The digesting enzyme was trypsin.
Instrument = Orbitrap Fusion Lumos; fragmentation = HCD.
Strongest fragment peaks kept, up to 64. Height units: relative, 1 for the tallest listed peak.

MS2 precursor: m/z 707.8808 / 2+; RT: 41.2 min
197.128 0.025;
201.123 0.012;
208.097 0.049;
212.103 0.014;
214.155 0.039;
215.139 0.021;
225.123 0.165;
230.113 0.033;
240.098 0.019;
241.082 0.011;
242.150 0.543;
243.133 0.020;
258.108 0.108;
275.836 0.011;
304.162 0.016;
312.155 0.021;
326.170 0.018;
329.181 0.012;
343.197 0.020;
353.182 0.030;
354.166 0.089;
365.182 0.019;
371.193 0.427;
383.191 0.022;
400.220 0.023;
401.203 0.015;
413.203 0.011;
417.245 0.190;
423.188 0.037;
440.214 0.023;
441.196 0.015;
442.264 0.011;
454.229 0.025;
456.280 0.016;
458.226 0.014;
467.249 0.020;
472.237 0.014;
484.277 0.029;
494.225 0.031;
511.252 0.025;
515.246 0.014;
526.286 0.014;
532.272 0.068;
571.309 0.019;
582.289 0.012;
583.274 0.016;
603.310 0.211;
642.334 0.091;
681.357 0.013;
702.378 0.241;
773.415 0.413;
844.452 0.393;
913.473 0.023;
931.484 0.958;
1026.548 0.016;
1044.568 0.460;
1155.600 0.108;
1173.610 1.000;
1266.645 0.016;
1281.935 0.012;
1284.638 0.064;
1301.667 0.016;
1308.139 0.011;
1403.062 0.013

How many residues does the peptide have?
Residue count: 13.

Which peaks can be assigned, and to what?
y2 304.162, y3 417.245, y4 532.272, y5 603.310, y6 702.378, y7 773.415, y8 844.452, y9 931.484, y10 1044.568, y11 1173.610, y12 1301.667, b2 242.150, b3 371.193, b4 484.277, b5 571.309, y3-NH3 400.220, y4-NH3 515.246, y9-H2O 913.473, y10-H2O 1026.548, y11-H2O 1155.600, y12-NH3 1284.638, b2-NH3 225.123, b3-H2O 353.182, b3-NH3 354.166, b4-NH3 467.249, a2 214.155, a3 343.197, a4 456.280, internal-LS 201.123, internal-SAA-H2O 212.103, internal-EL-CO 215.139, internal-SAA 230.113, internal-QE-H2O 240.098, internal-EL 243.133, internal-QE 258.108, internal-SAAV 329.181, internal-ELSA 401.203, internal-QELS 458.226

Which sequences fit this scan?
LQELSAAVADLER (0.99)

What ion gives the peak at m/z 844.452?
The peak at m/z 844.452 comes from y8, that is, the last 8 residues (AAVADLER), charge 1+.

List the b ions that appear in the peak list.
b2, b3, b4 and b5.

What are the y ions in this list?
y2, y3, y4, y5, y6, y7, y8, y9, y10, y11 and y12.